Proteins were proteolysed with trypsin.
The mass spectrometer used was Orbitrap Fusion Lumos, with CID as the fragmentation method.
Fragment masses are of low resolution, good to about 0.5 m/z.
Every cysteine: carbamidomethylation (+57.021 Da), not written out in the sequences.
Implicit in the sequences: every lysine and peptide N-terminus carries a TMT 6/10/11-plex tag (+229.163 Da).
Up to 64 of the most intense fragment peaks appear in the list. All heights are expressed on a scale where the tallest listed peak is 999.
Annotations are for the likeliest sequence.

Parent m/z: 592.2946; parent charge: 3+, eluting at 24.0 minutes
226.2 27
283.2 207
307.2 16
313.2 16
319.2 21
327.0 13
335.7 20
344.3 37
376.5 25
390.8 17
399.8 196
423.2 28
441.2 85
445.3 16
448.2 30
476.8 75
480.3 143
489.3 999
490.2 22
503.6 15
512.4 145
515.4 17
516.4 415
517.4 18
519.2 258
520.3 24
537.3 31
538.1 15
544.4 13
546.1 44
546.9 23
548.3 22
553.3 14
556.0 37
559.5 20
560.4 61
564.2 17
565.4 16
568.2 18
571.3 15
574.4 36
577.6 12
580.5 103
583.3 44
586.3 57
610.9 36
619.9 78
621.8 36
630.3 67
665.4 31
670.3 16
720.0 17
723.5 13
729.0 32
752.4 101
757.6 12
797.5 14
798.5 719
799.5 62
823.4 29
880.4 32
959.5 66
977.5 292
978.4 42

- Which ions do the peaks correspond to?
  319.2 (y(3) +GSR), 537.3 (y(4) +W(diox)), 665.4 (y(5) +Q), 752.4 (y(6) +S), 823.4 (y(7) +A), 880.4 (y(8) +G), 977.5 (y(9) +P), 489.3 (y(9)^2), 630.3 (y(12)^2 +PGQ), 516.4 (b(3) +SQA), 798.5 (b(6) +PGQ), 399.8 (b(6)^2), 476.8 (b(8)^2 +PG), 512.4 (b(9)^2 +A), 556.0 (b(10)^2 +S), 619.9 (b(11)^2 +Q), 729.0 (b(12)^2 +W(diox)), 519.2 (y(4)-H2O), 959.5 (y(9)-H2O), 480.3 (y(9)-H2O^2), 517.4 (b(3) iso1), 799.5 (b(6) iso1), 978.4 (y(9) iso1)

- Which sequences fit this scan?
  - SQAPGQPGASQW(diox)GSR, probability 90%